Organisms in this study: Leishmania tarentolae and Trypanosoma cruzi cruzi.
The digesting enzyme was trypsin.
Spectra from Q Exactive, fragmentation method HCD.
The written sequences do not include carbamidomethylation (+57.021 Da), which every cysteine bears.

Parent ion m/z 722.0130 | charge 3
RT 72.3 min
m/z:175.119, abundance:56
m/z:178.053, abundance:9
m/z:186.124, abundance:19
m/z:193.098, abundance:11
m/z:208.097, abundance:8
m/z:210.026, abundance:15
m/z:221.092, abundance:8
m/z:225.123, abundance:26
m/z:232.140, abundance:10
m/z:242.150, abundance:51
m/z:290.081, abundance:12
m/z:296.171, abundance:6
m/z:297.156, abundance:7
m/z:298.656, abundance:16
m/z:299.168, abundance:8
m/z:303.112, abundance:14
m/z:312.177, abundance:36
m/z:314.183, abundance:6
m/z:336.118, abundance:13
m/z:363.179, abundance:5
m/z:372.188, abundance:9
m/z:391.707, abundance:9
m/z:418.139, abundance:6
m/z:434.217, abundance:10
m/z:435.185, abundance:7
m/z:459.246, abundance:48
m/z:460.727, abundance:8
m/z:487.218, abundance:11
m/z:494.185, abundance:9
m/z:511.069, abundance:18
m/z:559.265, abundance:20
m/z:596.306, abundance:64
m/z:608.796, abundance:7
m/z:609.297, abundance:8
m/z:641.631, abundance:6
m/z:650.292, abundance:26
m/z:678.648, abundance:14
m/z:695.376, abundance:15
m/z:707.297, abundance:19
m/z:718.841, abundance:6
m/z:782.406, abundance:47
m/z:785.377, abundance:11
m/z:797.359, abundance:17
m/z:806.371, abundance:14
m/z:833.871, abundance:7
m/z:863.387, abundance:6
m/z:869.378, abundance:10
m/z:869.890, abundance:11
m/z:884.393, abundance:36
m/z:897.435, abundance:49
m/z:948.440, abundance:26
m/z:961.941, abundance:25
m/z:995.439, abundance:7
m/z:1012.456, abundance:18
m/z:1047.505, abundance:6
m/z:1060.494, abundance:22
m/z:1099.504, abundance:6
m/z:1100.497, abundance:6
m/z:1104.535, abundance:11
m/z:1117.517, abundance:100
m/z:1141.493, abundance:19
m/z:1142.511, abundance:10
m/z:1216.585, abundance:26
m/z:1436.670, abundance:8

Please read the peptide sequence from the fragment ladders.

The precursor appears at m/z 722.0130 with charge 3+; its neutral mass is 2163.017 Da.

y ladder as read from the C-terminus, with water plus a proton (19.018) as the base:
y1 175.119: +156.101 = R
y2 312.177: +137.058 = H
y3 459.246: +147.069 = F
y4 596.306: +137.060 = H
y5 695.376: +99.070 = V
y6 782.406: +87.030 = S
y7 897.435: +115.029 = D
y8 1060.494: +163.059 = Y
y9 1117.517: +57.023 = G
y10 1216.585: +99.068 = V
y12 1436.670: +220.085 = maybe G + Y; order not shown
Remainder from the last y ion to MH+: 727.35 = a gap of unknown composition

b series, read from the N-terminus, beginning at a proton (1.007):
b2 242.150: +241.143 = maybe L/I + Q; order not shown
b3 299.168: +57.018 = G
b? 785.377: +486.209 = a gap of unknown composition
b? 948.440: +163.063 = Y
b? 1047.505: +99.065 = V
b? 1104.535: +57.030 = G

Across the two ladders, b 299.168 to the complement of y 1436.670: 429.19 = a gap of unknown composition
Across the two ladders, b 785.377 to the complement of y 1436.670: 57.02 = G

Together the steps give (241.143 Da)G(429.19 Da)GYVGYDSVHFHR, with each open stretch written as its mass.

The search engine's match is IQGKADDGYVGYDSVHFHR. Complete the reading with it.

241.143 = IQ (calculated 241.143)
429.19 = KADD (calculated 429.186)
Peptide mass: 2163.013 Da (calculated).

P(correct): 99%
Peak assignments: y1 (175.119), y2 (312.177), y3 (459.246), y4 (596.306), y4++ (298.656), y5 (695.376), y6 (782.406), y6++ (391.707), y7 (897.435), y8 (1060.494), y9 (1117.517), y9++ (559.265), y10 (1216.585), y10++ (608.796), y12 (1436.670), y12++ (718.841), y14++ (833.871), y15++ (869.378), y17++ (961.941), y17+++ (641.631), b2 (242.150), b3 (299.168), b8 (785.377), b9 (948.440), b10 (1047.505), b11 (1104.535), y9-H2O (1099.504), y9-NH3 (1100.497), b2-NH3 (225.123), GK internal (186.124), GY-CO internal (193.098), GY internal (221.092), QGK internal (314.183), DGY internal (336.118), GKAD internal (372.188), DGYV internal (435.185), y10++ 13C (609.297)